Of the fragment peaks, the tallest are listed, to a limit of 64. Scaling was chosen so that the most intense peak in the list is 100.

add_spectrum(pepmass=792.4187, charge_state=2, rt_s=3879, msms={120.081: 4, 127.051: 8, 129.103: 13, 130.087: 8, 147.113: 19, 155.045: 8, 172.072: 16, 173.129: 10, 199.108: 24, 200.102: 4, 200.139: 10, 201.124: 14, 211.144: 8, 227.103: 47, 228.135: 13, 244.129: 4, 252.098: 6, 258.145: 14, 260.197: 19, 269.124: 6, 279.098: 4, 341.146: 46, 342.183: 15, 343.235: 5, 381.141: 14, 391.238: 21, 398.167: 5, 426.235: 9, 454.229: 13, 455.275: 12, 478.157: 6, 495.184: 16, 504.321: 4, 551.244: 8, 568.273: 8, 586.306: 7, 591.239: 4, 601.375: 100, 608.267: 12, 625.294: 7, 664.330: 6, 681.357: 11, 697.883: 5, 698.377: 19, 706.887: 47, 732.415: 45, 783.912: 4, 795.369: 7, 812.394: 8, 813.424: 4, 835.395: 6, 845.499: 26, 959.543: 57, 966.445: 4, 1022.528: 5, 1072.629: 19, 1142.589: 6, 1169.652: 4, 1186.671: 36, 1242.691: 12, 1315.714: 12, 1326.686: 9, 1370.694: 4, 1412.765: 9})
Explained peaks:
129.103 y1-H2O
130.087 y1-NH3
147.113 y1
155.045 b2-NH3
172.072 b2
199.108 internal PE-CO
200.139 internal NL-CO
211.144 internal PL
227.103 internal PE
228.135 internal NL
252.098 b3-NH3
260.197 y2
269.124 b3
341.146 internal NPE
342.183 internal NLN
381.141 b4-NH3
391.238 y3
398.167 b4
454.229 internal PENL
455.275 internal LMPL
495.184 b5-NH3
504.321 y4
568.273 internal PENLN
601.375 y5
608.267 b6-NH3
625.294 b6
681.357 internal PENLNL
697.883 y12-H2O^2
698.377 y12-NH3^2
706.887 y12^2
732.415 y6
783.912 prec-NH3^2
835.395 b8-NH3
845.499 y7
959.543 y8
966.445 b9-NH3
1072.629 y9
1169.652 y10-NH3
1186.671 y10
1315.714 y11
1412.765 y12
Top hit: GNPENLNLMPLMLK
P(correct): 99%
Error: +1.1 ppm
Intensity explained: 83%
From protein: Zinc-binding dehydrogenase (GPY51_04005, A0A6L9JMU7)
Species: Photorhabdus laumondii
Measured neutral mass: 1582.823 Da
Stretches of unproven order: G1-N2

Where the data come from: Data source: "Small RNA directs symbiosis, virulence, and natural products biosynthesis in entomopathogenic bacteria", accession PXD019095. The sample comes from Photorhabdus laumondii. The enzyme used for digestion was trypsin. Instrument | Q Exactive.